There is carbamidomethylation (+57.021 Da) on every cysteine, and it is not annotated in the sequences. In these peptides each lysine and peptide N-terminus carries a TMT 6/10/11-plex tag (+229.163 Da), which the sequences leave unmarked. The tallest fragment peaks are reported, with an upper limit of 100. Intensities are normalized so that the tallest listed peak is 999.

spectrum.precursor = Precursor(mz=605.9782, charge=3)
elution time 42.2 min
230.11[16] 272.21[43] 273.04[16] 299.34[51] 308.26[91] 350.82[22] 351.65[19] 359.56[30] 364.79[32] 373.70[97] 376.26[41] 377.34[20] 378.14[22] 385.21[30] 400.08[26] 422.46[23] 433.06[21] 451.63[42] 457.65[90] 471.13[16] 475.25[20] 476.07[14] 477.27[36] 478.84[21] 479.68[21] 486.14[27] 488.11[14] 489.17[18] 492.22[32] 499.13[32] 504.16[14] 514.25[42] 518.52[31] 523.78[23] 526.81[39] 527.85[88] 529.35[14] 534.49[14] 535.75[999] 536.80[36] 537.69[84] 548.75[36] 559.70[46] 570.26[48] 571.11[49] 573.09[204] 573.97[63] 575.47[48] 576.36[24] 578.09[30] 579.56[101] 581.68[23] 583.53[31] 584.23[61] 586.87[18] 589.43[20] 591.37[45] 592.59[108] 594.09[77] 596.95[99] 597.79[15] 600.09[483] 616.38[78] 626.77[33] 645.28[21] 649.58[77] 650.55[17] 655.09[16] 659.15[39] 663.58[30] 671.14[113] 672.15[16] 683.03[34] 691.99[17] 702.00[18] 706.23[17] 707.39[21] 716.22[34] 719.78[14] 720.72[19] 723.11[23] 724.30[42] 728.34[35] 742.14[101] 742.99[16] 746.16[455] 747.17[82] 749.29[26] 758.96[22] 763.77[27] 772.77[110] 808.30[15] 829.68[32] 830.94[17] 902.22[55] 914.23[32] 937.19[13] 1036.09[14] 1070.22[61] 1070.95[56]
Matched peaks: 499.13 -> y4, 600.09 -> y5, 671.14 -> y6, 742.14 -> y7, 902.22 -> y8, 451.63 -> y8²⁺, 535.75 -> y10²⁺, 308.26 -> b3²⁺, 746.16 -> b4, 373.70 -> b4²⁺, 914.23 -> b6, 457.65 -> b6²⁺, 537.69 -> b7²⁺, 573.09 -> b8²⁺, 659.15 -> b10²⁺, 716.22 -> b11²⁺, 772.77 -> b12²⁺, 486.14 -> a2, 592.59 -> y11-NH3²⁺ or y11-H2O²⁺, 672.15 -> y6 iso1, 742.99 -> y7 iso1, 747.17 -> b4 iso1
Leading candidate: FHTMPACAATNLPR - very high, 99%
PTMs: only the fixed ones | Chemical formula: C76[13C]4H127N22[15N]O21S2 | From protein: SEC14-like protein 1 (Sec14l1, A8Y5H7) | Neutral mass: 1814.913 Da | Stretches of unproven order: F1-T3, P5-A6, P13-R14

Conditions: The material is from Mus musculus. Proteins were proteolysed with trypsin. How were the ions fragmented? By CID. Expect fragment mass errors of up to 0.5 m/z.